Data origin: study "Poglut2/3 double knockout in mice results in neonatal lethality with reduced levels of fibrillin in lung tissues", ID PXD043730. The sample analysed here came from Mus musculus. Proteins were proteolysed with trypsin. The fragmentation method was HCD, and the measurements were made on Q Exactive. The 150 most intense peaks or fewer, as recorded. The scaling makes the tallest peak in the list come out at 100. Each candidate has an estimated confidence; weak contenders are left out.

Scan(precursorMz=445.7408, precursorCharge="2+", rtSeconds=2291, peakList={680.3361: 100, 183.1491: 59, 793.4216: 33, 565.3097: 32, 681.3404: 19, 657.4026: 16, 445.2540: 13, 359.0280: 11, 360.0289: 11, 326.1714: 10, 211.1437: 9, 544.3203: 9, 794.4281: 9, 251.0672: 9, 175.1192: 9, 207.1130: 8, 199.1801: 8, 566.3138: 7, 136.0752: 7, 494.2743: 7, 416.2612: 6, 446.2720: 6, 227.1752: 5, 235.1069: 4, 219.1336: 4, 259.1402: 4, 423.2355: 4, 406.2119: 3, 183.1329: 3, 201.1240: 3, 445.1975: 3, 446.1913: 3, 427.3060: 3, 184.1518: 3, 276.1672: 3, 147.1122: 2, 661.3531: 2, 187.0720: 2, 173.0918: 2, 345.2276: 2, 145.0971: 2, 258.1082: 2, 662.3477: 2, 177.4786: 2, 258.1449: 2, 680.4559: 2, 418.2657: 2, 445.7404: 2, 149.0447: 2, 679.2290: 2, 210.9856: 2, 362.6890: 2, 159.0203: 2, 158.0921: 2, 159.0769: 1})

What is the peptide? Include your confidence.
PIDAAFTR (0.99)

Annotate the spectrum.
y6+ (680.3361), a2+ (183.1491), y7+ (793.4216), y5+ (565.3097), y6+ iso1 (681.3404), b3+ (326.1714), b2+ (211.1437), y7+ iso1 (794.4281), y1+ (175.1192), y5+ iso1 (566.3138), y4+ (494.2743), y2-NH3+ (259.1402), y3+ (423.2355), y3-NH3+ (406.2119), a2+ iso1 (184.1518), y2+ (276.1672), DA internal (187.0720), DAA internal (258.1082), precursor++ (445.7404), y1-NH3+ (158.0921), DA-CO internal (159.0769)

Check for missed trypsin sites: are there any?
None.

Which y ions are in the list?
y1, y2, y3, y4, y5, y6 and y7.

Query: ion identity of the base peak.
The peak at m/z 680.3361 is y6+: the last 6 residues (DAAFTR), charge 1+.

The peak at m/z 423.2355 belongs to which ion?
At m/z 423.2355 the ion is y3+, which denotes the last 3 residues (FTR), charge 1+.